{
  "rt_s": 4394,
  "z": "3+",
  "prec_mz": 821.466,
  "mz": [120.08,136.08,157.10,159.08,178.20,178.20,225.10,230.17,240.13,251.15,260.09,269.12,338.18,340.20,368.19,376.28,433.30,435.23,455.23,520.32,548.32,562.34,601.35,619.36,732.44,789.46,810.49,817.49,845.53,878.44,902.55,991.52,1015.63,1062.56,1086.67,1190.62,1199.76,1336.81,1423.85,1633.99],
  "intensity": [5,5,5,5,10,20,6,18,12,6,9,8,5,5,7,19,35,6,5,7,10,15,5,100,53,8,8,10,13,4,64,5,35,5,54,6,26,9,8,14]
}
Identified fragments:
ion	m/z
int. VG	157.10
b2	159.08
int. SH	225.10
whole tag	230.17
b3-H2O	240.13
int. HL	251.15
int. SGD	260.09
int. LSH	338.18
b5-H2O	368.19
y1	376.28
y2	433.30
int. PLSH	435.23
b6-H2O	455.23
int. PLSHL	548.32
y3	562.34
y4-H2O	601.35
y4	619.36
y5	732.44
y14²⁺	817.49
y6	845.53
y7	902.55
y8	1015.63
y9	1086.67
y10	1199.76
y11	1336.81
y12	1423.85
y14	1633.99
Call: GTVGASGDLAPLSHLALGLIGEGK(tmt)
Certainty: 99%
Modified residues: a TMT 6/10/11-plex tag on K24; Explained intensity: 86%; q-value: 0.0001; Source protein: Histidine ammonia-lyase (Hal, P35492); Measured neutral mass: 2461.376 Da; Order not fixed by the main ion series: G1-T2, V3-A10, P11-L12

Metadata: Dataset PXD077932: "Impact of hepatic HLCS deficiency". Material from Mus musculus was analysed. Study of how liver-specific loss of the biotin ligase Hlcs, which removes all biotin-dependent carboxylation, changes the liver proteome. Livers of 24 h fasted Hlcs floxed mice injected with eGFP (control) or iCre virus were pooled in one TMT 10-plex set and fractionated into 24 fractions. Conditions of this sample: run type: fraction series; material: liver; genotype: Hlcs floxed; time: 24 h fasted; tmt mix: eGFP-injected control and iCre-injected Hlcs liver knockout; fraction: 8. Proteins were digested with trypsin. Acquisition details: instrument Orbitrap Fusion Lumos, fragmentation HCD.